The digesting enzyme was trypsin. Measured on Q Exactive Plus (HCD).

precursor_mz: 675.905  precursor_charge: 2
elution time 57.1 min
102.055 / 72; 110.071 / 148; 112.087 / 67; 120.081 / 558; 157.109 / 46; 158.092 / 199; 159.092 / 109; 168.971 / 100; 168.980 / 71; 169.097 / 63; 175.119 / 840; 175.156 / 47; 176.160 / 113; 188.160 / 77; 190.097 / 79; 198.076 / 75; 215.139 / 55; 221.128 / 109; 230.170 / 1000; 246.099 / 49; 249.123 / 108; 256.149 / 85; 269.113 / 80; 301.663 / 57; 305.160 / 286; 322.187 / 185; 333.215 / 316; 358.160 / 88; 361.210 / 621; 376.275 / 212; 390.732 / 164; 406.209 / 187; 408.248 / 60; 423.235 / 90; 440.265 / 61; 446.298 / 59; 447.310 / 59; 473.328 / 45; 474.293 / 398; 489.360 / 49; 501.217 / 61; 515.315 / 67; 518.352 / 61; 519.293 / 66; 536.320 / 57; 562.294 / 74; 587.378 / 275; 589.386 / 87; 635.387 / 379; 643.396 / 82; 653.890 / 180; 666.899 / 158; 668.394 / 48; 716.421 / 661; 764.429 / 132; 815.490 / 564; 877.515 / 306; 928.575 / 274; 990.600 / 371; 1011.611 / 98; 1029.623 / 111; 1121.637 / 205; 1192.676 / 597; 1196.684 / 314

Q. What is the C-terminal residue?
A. Residue: arginine (R).

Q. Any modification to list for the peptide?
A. Yes. Reportable: a TMT 6/10/11-plex tag on the N-terminus.

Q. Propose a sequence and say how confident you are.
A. [TMT6plex]-MILEVLTFR (99%)

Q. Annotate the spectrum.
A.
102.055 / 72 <E immonium>; 110.071 / 148 <?>; 112.087 / 67 <R-NH3 immonium>; 120.081 / 558 <F immonium>; 157.109 / 46 <y1-H2O+>; 158.092 / 199 <y1-NH3+>; 159.092 / 109 <?>; 168.971 / 100 <?>; 168.980 / 71 <?>; 169.097 / 63 <?>; 175.119 / 840 <y1+>; 175.156 / 47 <?>; 176.160 / 113 <?>; 188.160 / 77 <?>; 190.097 / 79 <?>; 198.076 / 75 <?>; 215.139 / 55 <internal LT>; 221.128 / 109 <internal TF-CO>; 230.170 / 1000 <cleaved tag>; 246.099 / 49 <?>; 249.123 / 108 <internal TF>; 256.149 / 85 <?>; 269.113 / 80 <?>; 301.663 / 57 <?>; 305.160 / 286 <y2-NH3+>; 322.187 / 185 <y2+>; 333.215 / 316 <a1+>; 358.160 / 88 <?>; 361.210 / 621 <b1+>; 376.275 / 212 <?>; 390.732 / 164 <?>; 406.209 / 187 <y3-NH3+>; 408.248 / 60 <?>; 423.235 / 90 <y3+>; 440.265 / 61 <?>; 446.298 / 59 <a2+>; 447.310 / 59 <?>; 473.328 / 45 <?>; 474.293 / 398 <b2+>; 489.360 / 49 <?>; 501.217 / 61 <?>; 515.315 / 67 <?>; 518.352 / 61 <?>; 519.293 / 66 <y4-NH3+>; 536.320 / 57 <y4+>; 562.294 / 74 <?>; 587.378 / 275 <b3+>; 589.386 / 87 <?>; 635.387 / 379 <y5+>; 643.396 / 82 <?>; 653.890 / 180 <?>; 666.899 / 158 <precursor-H2O++>; 668.394 / 48 <?>; 716.421 / 661 <b4+>; 764.429 / 132 <y6+>; 815.490 / 564 <b5+>; 877.515 / 306 <y7+>; 928.575 / 274 <b6+>; 990.600 / 371 <y8+>; 1011.611 / 98 <b7-H2O+>; 1029.623 / 111 <b7+>; 1121.637 / 205 <?>; 1192.676 / 597 <?>; 1196.684 / 314 <?>

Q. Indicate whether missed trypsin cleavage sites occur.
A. It has none.

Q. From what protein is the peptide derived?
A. Menaquinol oxidoreductase (DQK91_17335, A0A6P1ZDW8), residues 92 to 100.

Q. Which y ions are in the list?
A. y1, y2, y3, y4, y5, y6, y7 and y8.

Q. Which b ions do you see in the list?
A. b1, b2, b3, b4, b5, b6 and b7.